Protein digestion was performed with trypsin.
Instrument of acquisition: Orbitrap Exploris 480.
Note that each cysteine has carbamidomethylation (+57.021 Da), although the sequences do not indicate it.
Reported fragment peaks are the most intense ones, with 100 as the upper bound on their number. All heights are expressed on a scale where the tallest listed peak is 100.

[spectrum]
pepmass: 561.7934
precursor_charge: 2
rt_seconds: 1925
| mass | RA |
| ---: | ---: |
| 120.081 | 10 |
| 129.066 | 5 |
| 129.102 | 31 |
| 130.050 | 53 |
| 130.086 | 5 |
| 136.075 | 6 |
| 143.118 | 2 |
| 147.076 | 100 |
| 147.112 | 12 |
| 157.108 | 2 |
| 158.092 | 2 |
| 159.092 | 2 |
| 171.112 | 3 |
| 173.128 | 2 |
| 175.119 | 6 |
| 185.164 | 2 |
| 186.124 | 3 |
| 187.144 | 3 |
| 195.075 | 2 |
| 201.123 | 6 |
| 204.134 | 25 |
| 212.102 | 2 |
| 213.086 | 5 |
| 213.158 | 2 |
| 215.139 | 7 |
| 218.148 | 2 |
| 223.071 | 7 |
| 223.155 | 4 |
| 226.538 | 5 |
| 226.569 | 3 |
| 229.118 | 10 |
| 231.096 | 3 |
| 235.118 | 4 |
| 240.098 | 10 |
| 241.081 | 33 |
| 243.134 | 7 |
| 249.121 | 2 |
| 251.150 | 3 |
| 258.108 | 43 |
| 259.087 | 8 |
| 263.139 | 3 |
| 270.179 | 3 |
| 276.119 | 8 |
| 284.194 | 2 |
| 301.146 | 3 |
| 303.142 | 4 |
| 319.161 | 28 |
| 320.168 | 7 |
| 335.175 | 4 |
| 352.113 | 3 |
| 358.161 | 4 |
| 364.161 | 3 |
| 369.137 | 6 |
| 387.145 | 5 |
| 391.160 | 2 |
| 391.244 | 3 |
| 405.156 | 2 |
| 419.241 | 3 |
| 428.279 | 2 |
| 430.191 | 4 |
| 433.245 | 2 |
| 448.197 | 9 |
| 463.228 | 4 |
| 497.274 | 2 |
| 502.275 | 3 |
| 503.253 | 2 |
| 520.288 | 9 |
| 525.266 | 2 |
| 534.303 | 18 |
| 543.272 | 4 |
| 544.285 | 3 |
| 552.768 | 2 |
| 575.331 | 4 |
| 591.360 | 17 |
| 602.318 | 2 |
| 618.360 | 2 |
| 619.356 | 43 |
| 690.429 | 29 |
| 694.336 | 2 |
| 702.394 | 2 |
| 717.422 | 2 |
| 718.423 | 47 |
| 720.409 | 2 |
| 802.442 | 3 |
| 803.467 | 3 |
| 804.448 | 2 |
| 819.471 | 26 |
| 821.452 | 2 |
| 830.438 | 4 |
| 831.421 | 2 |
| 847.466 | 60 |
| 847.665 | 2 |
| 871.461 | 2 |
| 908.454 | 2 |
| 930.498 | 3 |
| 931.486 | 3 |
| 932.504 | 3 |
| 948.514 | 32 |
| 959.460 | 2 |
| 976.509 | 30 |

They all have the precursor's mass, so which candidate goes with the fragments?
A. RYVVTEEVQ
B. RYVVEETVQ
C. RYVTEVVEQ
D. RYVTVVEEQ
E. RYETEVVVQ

D, namely RYVTVVEEQ. Ion matches (b and y): 5 for A, 4 for B, 7 for C, 9 for D and 3 for E.

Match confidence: 99%
Fragment annotation:
* 147.076 = y1
* 847.466 = b7
* 130.050 = y1-NH3
* 718.423 = b6
* 619.356 = b5
* 258.108 = y2-H2O
* 948.514 = a8
* 976.509 = b8
* 690.429 = a6
* 819.471 = a7
* 591.360 = a5
* 229.118 = VE internal
* 520.288 = b4
* 276.119 = y2
* 320.168 = b2
* 201.123 = VT internal
* 136.075 = imm Y
* 129.066 = y1-H2O
* 358.161 = VEE internal
* 830.438 = b7-NH3
* 303.142 = b2-NH3
* 419.241 = b3
* 391.244 = a3
* 263.139 = YV internal
* 502.275 = b4-H2O
* 173.128 = VT-CO internal